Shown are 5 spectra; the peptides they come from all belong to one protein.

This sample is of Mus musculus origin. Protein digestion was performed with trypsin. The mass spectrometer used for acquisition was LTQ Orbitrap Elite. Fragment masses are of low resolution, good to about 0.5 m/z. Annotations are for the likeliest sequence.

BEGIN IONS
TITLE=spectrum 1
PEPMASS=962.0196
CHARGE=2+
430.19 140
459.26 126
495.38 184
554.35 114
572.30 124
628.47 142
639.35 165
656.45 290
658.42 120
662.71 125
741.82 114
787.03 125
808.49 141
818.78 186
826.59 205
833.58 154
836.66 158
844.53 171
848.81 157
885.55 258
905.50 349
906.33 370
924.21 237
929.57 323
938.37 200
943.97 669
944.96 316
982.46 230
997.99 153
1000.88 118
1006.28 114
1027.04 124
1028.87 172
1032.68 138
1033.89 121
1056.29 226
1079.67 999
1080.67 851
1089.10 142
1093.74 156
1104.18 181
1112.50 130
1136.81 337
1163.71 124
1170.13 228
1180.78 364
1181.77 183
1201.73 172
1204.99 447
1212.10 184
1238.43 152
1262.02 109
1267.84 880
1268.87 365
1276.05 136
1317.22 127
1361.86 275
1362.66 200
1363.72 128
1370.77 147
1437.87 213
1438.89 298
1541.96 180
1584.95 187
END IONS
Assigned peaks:
y4: 495.38
y10: 1079.67
y11 +T: 1180.78
y12 +S: 1267.84
y14 +GI: 1437.87
y15 +F: 1584.95
y17++ +PQ: 905.50
b6: 656.45
b8 +ST: 844.53
b15: 1541.96
y11-NH3: 1163.71
b6-NH3: 639.35
b8-H2O: 826.59
a6: 628.47
y10 M+1: 1080.67
y11 M+1: 1181.77
y12 M+1: 1268.87
Plausible peptides:
1. LPQFGISTPGSDLDINIK[+8.0142] (high, 99%)

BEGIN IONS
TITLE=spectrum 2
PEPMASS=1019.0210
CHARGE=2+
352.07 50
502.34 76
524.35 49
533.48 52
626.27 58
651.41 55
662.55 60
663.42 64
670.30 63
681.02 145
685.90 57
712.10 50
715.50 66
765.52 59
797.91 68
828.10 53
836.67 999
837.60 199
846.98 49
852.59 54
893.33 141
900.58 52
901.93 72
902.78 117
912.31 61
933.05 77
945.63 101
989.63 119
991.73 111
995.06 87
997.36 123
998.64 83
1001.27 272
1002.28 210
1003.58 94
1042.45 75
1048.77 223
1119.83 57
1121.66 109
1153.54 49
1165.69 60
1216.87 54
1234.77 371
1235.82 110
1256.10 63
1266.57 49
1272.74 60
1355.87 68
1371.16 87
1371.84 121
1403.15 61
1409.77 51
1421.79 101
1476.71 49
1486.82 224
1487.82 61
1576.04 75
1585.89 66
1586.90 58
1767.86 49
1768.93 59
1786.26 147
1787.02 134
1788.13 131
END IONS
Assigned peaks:
y7: 765.52
y9 +PE: 991.73
y10 +G: 1048.77
y12 +GE: 1234.77
y16++: 836.67
y18++ +SM: 945.63
b9: 989.63
b12 +GPE: 1272.74
b13 +V: 1371.84
b14 +D: 1486.82
b15 +V: 1585.89
y5-H2O: 533.48
y12-H2O: 1216.87
b5-H2O: 502.34
b17-NH3: 1768.93
y12 M+1: 1235.82
b14 M+1: 1487.82
b15 M+1: 1586.90
Plausible peptides:
1. FSMPGFK[+8.0142]GEGPEVDVSLPK[+8.0142] (high, 99%)

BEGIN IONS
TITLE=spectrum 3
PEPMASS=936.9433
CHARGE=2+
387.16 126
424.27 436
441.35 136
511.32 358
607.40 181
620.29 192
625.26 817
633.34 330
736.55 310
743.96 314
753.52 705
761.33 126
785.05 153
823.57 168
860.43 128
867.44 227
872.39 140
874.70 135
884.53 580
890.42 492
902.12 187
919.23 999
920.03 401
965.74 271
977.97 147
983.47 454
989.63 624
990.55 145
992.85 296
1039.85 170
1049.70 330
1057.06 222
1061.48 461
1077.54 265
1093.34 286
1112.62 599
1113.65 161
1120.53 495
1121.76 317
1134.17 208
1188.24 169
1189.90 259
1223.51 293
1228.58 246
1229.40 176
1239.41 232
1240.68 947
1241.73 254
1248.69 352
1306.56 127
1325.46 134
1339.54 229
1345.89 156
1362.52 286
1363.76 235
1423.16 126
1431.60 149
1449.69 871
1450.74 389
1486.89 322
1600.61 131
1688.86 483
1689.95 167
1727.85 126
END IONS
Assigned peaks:
y4: 424.27
y5 +S: 511.32
y6 +N: 625.26
y7 +Q: 753.52
y8 +M: 884.53
y9 +V: 983.47
y10 +E: 1112.62
y11 +Q: 1240.68
y13 +FV: 1486.89
y13++: 743.96
b4: 387.16
b6 +FV: 633.34
b7 +Q: 761.33
b8 +E: 890.42
b9 +V: 989.63
b10 +M: 1120.53
b11 +Q: 1248.69
b12 +N: 1362.52
b13 +S: 1449.69
b16 +PAA: 1688.86
y6-H2O: 607.40
y8-NH3: 867.44
b8-H2O: 872.39
b13-H2O: 1431.60
b9 M+1: 990.55
y10 M+1: 1113.65
y11 M+1: 1241.73
b13 M+1: 1450.74
b16 M+1: 1689.95
Plausible peptides:
1. DDGVFVQEVMQNSPAAR[+10.0083] (high, 99%)

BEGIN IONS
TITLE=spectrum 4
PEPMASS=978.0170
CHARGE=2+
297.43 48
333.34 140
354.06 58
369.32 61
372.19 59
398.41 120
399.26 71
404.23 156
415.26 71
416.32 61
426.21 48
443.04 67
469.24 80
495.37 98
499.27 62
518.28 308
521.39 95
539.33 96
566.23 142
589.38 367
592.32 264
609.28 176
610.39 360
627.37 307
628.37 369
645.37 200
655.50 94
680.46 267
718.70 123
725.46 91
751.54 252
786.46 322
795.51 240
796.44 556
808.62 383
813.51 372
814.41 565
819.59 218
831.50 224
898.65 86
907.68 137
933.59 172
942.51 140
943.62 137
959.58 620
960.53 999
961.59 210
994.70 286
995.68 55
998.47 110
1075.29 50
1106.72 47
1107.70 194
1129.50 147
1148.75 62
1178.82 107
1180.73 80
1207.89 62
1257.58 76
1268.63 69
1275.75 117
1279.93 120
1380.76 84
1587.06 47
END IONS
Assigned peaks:
y3 +TLK[+8.0142]: 369.32
y6 +PDV: 680.46
y7 +A: 751.54
y8 +G: 808.62
y9 +V: 907.68
y10 +S: 994.70
y11 +L: 1107.70
y12 +A: 1178.82
y13 +T: 1279.93
y14 +T: 1380.76
b10: 961.59
b14: 1275.75
b17 +PDV: 1587.06
b4-NH3: 372.19
b14-H2O: 1257.58
a10: 933.59
b9-NH3 or y17-H2O++: 831.50
y10 M+1: 995.68
Plausible peptides:
1. MSGIDATTALSVGAPDVTLK[+8.0142] (high, 99%)

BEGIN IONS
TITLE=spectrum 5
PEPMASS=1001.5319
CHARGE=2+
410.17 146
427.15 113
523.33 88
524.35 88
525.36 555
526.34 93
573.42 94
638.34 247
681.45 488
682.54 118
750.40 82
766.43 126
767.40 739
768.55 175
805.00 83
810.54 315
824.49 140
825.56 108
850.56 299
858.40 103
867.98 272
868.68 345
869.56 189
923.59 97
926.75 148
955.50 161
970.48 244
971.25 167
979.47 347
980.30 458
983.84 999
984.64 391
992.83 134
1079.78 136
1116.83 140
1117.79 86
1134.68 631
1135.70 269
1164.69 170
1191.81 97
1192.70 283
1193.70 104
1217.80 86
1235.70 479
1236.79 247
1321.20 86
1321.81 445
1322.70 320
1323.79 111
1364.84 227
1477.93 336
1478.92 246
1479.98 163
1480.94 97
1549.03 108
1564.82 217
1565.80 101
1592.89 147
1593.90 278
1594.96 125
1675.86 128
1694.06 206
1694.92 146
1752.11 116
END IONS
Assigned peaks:
y5: 523.33
y7 +GT: 681.45
y8 +E: 810.54
y9 +L: 923.59
y11 +PN: 1134.68
y12 +T: 1235.70
y13 +E: 1364.84
y14 +I: 1477.93
b5: 525.36
b6 +I: 638.34
b7 +E: 767.40
b8 +T: 868.68
b10 +PN: 1079.78
b11 +L: 1192.70
b12 +E: 1321.81
b16: 1694.06
y12-H2O: 1217.80
b7-NH3: 750.40
b8-H2O: 850.56
b16-H2O: 1675.86
b4 or y4: 410.17
y15 or b15: 1592.89
precursor-H2O++: 992.83
b5 M+1: 526.34
y7 M+1: 682.54
b7 M+1: 768.55
b8 M+1: 869.56
y11 M+1: 1135.70
b11 M+1: 1193.70
y12 M+1: 1236.79
b12 M+1: 1322.70
y14 M+1: 1478.92
b16 M+1: 1694.92
Plausible peptides:
1. GSR[+10.0083]VDIETPNLEGTLTGPK[+8.0142] (high, 99%)

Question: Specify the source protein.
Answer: AHNAK nucleoprotein (Ahnak, E9Q616).